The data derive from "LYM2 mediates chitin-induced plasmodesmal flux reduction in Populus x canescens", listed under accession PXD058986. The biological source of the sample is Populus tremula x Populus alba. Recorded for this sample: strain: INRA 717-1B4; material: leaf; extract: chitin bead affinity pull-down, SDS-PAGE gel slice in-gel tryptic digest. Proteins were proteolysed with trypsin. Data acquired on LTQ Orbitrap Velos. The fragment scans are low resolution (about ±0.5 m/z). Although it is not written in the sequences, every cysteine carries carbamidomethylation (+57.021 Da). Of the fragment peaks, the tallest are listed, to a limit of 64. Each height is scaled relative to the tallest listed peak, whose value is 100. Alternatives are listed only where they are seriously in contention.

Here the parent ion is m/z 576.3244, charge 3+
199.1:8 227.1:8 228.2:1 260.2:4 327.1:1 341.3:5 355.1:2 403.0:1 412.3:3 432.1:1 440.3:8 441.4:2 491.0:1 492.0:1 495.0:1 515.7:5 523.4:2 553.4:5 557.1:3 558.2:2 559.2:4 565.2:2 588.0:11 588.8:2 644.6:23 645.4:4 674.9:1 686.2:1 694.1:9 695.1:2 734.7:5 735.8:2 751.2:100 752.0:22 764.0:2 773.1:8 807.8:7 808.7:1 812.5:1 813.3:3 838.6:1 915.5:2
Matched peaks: 260.2 -> y(2) +LK | 559.2 -> y(10)^2+ | 588.0 -> y(11)^2+ +G | 644.6 -> y(12)^2+ +I | 694.1 -> y(13)^2+ +V | 751.2 -> y(14)^2+ +N | 227.1 -> b(2) +II | 341.3 -> b(3) +N | 440.3 -> b(4) +V | 553.4 -> b(5) +I | 734.7 -> b(14)^2+ | 199.1 -> a(2) | 412.3 -> a(4) | 441.4 -> b(4) M+1
Possible sequences: {"IINVIGEAIDEKGDLK": 0.99}
Precursor mass error: +0.1 ppm; Stretches of unproven order: E7-D14, L15-K16